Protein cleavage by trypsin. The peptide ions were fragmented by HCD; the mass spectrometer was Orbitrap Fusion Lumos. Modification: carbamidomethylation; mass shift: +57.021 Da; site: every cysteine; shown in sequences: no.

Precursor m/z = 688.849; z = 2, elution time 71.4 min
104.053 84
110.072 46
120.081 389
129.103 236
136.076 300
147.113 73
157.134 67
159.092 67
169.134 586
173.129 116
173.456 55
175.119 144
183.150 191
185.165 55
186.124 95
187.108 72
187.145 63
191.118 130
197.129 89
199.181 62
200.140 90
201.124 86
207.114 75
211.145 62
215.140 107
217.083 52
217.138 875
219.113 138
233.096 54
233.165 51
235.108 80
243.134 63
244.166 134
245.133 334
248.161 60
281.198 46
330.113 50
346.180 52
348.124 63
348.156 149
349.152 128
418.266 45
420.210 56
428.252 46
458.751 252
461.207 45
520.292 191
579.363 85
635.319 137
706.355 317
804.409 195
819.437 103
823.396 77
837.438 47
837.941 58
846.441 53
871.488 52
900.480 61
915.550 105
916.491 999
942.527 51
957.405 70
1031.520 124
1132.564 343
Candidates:
  IMTDPIADMLTR (secure, 99%)
PTMs: none | Chemical formula: C58H101N15O19S2 | Monoisotopic mass: 1375.6840 Da | Share of listed intensity explained: 52% | Bonds covered: 8 of 11 | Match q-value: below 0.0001 | Neutral mass: 1375.683 Da
Assigned peaks: y8 916.491; a2 217.138; y10 1132.564; b2 245.133; y6 706.355; y8++ 458.751; PI-CO internal 183.150; y4 520.292; y1 175.119; y5 635.319; y9 1031.520; LT internal 215.140; y7 819.437; LT-H2O internal 197.129; M immonium 104.053; LT-CO internal 187.145; MTD internal 348.124; PI internal 211.145; MT internal 233.096; b3 346.180; TD internal 217.083; MTD-H2O internal 330.113; b4 461.207